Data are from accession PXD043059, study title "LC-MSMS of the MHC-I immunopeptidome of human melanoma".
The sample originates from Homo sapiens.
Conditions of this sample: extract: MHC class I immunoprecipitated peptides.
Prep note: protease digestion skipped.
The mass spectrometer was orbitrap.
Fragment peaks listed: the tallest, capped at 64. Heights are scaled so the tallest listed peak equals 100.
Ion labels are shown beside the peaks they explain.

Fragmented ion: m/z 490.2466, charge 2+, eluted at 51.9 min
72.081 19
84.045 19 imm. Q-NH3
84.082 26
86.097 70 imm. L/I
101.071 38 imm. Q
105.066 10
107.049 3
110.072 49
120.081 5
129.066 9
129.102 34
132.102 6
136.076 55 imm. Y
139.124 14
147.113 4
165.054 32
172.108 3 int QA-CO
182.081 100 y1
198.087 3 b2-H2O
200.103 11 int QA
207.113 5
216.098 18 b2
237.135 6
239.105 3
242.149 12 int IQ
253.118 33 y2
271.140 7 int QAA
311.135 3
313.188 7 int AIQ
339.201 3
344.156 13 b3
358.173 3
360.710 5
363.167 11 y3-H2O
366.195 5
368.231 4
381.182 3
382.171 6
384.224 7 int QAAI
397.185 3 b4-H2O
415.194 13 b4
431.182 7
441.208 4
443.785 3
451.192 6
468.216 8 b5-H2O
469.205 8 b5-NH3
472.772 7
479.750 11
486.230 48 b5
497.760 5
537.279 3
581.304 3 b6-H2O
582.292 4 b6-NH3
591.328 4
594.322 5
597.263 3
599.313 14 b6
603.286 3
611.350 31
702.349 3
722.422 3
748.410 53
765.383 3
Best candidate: SQQAAIQAY (99%)
Error: +1.6 ppm | Intensity explained: 55% | Backbone bonds with an ion: 7 of 8 | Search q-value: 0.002 | Protein: Ferroptosis suppressor protein 1 (AIFM2, Q9BRQ8) | Order not fixed by the main ion series: S1-Q2
Probable second peptide in the scan: KQGSPIHVL/2 at m/z 489.79, with y1 132.102, y3 368.231, b6 611.350, y7 722.422, b7 748.410